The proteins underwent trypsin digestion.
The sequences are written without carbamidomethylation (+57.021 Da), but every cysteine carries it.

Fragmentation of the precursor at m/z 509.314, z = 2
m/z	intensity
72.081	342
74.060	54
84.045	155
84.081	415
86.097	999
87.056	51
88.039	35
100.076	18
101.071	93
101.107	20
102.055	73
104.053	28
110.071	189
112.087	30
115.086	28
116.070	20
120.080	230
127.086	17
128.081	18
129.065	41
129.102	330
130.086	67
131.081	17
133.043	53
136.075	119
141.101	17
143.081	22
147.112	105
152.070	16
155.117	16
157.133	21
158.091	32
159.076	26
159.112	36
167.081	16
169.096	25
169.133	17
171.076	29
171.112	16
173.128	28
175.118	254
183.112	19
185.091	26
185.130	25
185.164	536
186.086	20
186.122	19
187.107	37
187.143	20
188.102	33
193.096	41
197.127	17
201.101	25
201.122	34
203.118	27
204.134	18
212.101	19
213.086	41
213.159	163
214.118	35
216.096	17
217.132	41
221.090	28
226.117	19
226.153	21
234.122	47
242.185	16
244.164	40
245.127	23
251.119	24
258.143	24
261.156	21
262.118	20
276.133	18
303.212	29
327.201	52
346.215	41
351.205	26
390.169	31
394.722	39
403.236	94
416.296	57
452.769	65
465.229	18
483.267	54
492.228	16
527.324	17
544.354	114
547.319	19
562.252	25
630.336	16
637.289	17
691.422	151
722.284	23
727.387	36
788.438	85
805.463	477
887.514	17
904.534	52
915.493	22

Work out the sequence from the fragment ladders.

The precursor m/z of 509.314 at charge 2+ translates to a neutral mass of 1016.613 Da.

Start at 19.018 (water plus a proton) and follow the y series from the C-terminus:
y1 175.118: +156.100 = R
y2 303.212: +128.094 = K
y3 416.296: +113.084 = L/I
y4 544.354: +128.058 = Q
y5 691.422: +147.068 = F
y6 805.463: +114.041 = N
y7 904.534: +99.071 = V
What is left from the last y ion to MH+: 113.09 = L/I

b series, N-terminal end first, starting from the mass of a proton (1.007):
b2 213.159: +212.152 = a mass that would fit L/I + V
b3 327.201: +114.042 = N

The peptide LVNFQLKR is the match, with a theoretical mass of 1016.613 Da. Telling L from I takes more than these masses.

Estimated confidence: almost certain
Annotated peaks:
* 72.081 = imm. V
* 84.045 = imm. Q-17
* 84.081 = imm. K-17
* 86.097 = imm. L/I
* 87.056 = imm. N
* 101.071 = imm. Q
* 101.107 = imm. K
* 112.087 = imm. R-17
* 120.080 = imm. F
* 158.091 = y1-17
* 175.118 = y1
* 185.164 = a2
* 186.122 = int. VN-28
* 213.159 = b2
* 214.118 = int. VN
* 234.122 = int. NF-28
* 242.185 = int. LK
* 262.118 = int. NF
* 276.133 = int. FQ
* 303.212 = y2
* 327.201 = b3
* 346.215 = y5^2
* 394.722 = y6-17^2
* 403.236 = y6^2
* 416.296 = y3
* 452.769 = y7^2
* 527.324 = y4-17
* 544.354 = y4
* 691.422 = y5
* 788.438 = y6-17
* 805.463 = y6
* 904.534 = y7